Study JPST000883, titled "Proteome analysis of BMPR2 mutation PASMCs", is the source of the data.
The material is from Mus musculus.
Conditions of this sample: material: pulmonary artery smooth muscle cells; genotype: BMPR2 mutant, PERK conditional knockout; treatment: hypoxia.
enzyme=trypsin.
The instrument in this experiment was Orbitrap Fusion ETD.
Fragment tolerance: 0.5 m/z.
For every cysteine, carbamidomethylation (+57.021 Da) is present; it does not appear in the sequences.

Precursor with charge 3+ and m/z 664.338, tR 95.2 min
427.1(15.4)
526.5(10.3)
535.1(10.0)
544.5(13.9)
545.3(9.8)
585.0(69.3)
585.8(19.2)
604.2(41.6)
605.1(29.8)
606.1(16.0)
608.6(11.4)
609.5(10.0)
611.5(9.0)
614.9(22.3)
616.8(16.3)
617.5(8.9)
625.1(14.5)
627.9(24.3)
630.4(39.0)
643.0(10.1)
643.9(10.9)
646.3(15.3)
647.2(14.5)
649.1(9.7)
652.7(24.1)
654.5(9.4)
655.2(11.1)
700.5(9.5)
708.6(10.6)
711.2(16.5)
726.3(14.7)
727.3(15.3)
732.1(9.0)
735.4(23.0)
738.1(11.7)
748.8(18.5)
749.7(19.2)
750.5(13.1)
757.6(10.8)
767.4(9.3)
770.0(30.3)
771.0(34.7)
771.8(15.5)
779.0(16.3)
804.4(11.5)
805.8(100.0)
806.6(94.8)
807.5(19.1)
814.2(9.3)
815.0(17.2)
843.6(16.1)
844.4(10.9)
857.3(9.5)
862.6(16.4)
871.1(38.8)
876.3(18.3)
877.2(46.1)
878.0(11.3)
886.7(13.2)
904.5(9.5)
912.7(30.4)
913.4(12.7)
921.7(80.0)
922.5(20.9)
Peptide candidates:
1. ALKNNSNDIVNAIMELTM 90%
Intensity explained: 11% | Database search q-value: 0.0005 | Source protein: Nascent polypeptide-associated complex subunit alpha (Naca, Q60817) | Protein's organism: Mus musculus
Ion assignments: 627.9 b12++, 871.1 b16++, 921.7 b17++